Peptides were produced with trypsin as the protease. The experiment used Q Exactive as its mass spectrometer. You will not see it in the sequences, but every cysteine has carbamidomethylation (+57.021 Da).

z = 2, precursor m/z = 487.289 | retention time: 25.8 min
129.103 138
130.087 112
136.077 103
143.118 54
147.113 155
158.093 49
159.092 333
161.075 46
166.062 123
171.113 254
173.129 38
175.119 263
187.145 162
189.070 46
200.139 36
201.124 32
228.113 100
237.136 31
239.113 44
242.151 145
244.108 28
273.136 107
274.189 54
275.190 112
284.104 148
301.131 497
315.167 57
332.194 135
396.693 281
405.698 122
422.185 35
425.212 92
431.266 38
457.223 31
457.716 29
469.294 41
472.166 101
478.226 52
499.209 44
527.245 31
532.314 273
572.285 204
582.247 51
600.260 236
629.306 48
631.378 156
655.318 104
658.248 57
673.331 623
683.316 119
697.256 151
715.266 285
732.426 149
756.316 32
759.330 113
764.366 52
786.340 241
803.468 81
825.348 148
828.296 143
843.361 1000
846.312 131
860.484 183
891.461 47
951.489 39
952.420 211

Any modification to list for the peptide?
No, there is none to report.

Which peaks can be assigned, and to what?
147.113  y1
332.194  y3
431.266  y4
532.314  y5
631.378  y6
732.426  y7
803.468  y8
860.484  y9
171.113  b2
242.151  b3
129.103  y1-H2O
130.087  y1-NH3
200.139  y2-H2O
201.124  y2-NH3
315.167  y3-NH3
143.118  a2

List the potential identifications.
#1 LGATVTVNAK - confident

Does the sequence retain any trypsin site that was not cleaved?
It has none.

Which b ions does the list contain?
b2 and b3.